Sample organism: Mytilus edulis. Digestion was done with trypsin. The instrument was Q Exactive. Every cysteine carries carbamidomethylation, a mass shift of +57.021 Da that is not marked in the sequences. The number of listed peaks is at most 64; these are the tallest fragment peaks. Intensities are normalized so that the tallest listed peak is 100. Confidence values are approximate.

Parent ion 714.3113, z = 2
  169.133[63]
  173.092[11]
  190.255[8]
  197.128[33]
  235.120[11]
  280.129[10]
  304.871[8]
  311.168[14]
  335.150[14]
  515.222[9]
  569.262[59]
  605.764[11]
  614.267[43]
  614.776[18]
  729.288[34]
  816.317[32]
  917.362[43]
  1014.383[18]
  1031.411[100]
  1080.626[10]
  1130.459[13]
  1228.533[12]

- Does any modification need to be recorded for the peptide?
  No, none to report.

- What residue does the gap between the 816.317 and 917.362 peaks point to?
  The difference is 101.045, which corresponds to threonine (T), residue mass 101.048.

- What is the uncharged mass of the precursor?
  The expression (m/z − 1.00728) × 2 evaluates to 1426.608 Da.

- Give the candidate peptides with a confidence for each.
  EAPVNTSCPHCR, firm, 99%

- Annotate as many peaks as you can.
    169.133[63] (int PV-CO)
  173.092[11] (a2)
  190.255[8] (unknown)
  197.128[33] (int PV)
  235.120[11] (int PH)
  280.129[10] (b3-H2O)
  304.871[8] (unknown)
  311.168[14] (int PVN)
  335.150[14] (y2)
  515.222[9] (unknown)
  569.262[59] (y4)
  605.764[11] (y10-NH3^2+)
  614.267[43] (y10^2+)
  614.776[18] (unknown)
  729.288[34] (y5)
  816.317[32] (y6)
  917.362[43] (y7)
  1014.383[18] (y8-NH3)
  1031.411[100] (y8)
  1080.626[10] (unknown)
  1130.459[13] (y9)
  1228.533[12] (unknown)

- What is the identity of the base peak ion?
  m/z 1031.411 is identified as y8, representing the last 8 residues (NTSCPHCR), charge 1+.

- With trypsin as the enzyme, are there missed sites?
  Missed sites: 0.

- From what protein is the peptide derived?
  LITAF (MEDL_21905, A0A8S3RMN2), residues 282 to 293 (not unique: other genes encoding it, 1).